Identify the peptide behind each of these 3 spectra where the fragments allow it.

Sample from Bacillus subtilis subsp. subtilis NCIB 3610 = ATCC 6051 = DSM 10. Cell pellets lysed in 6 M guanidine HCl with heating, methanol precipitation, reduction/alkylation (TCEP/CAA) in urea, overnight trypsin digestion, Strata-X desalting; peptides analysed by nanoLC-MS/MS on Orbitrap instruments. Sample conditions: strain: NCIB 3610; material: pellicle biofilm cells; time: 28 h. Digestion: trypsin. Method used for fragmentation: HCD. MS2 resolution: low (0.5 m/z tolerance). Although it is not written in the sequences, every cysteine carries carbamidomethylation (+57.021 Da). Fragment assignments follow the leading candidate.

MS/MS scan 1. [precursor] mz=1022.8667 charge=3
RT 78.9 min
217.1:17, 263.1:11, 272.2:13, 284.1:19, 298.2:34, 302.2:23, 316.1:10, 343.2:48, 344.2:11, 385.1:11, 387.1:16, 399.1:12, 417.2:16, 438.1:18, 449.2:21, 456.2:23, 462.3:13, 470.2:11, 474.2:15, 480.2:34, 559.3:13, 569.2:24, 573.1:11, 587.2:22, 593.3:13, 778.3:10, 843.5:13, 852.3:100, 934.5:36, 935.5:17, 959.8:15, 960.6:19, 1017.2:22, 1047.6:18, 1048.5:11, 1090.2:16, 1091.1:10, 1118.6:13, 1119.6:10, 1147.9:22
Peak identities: 343.2 (y3+), 480.2 (y4+), 593.3 (y5+), 934.5 (y9+), 1047.6 (y10+), 1118.6 (y11+), 852.3 (y17++), 959.8 (y19++), 1090.2 (y21++), 1147.9 (y22++), 217.1 (b2+), 316.1 (b3+), 417.2 (b4+), 474.2 (b5+), 587.2 (b6+), 462.3 (y4-H2O+), 399.1 (b4-H2O+), 456.2 (b5-H2O+), 569.2 (b6-H2O+), 559.3 (a6+), 935.5 (y9+ isotope), 1048.5 (y10+ isotope), 1119.6 (y11+ isotope)
Top hit: DTVTGLWDFITDPGETLSALGNAVIHPVK
Match probability: 0.50
Lower-ranked matches: DTVTGIWDFITDPGETLSALGNAVIHPVK - 0.50
The I/L forms fit the peaks equally well.
Neutral mass: 3065.578 Da

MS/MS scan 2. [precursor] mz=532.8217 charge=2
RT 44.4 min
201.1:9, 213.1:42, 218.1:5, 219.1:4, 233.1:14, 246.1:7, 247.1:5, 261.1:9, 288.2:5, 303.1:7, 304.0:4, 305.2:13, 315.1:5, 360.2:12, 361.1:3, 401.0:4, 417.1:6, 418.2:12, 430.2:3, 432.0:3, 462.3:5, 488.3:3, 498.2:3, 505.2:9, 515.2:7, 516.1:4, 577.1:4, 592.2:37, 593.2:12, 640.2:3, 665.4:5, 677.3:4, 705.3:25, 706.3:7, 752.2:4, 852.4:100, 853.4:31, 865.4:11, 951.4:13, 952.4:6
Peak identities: 218.1 (y2+), 305.2 (y3+), 418.2 (y4+), 505.2 (y5+), 592.2 (y6+), 705.3 (y7+), 852.4 (y8+), 951.4 (y9+), 213.1 (b2+), 360.2 (b3+), 201.1 (y2-NH3+), 488.3 (y5-NH3+), 361.1 (b3+ isotope), 593.2 (y6+ isotope), 706.3 (y7+ isotope), 853.4 (y8+ isotope), 952.4 (y9+ isotope)
Top hit: IVFLSSISAK
Match probability: 0.99
Backbone bonds with an ion: 8 of 9 | Neutral mass: 1063.629 Da | Order not shown by the fragments: A9-K10

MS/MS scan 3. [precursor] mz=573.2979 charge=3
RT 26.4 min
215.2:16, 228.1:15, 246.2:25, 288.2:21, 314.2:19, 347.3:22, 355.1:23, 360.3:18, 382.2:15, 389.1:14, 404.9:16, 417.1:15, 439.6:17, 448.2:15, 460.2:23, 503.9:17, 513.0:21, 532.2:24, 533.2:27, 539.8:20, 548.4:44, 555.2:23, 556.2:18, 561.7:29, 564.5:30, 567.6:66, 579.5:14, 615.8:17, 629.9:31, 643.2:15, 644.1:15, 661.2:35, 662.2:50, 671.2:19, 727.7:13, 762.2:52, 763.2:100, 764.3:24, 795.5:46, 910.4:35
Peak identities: 246.2 (y2+), 347.3 (y3+), 460.2 (y4+), 910.4 (y8+), 795.5 (y14++), 671.2 (b6+), 404.9 (b7++), 448.2 (b8++), 513.0 (b9++), 548.4 (b10++), 629.9 (b11++), 228.1 (y2-H2O+), 643.2 (a6+), 567.6 (parent-H2O+++)
Top hit: KGDIEQHSEAYLTVK
Match probability: 0.99
Backbone bonds with an ion: 9 of 14 | Neutral mass: 1716.872 Da | Order not shown by the fragments: G2-Q6, V14-K15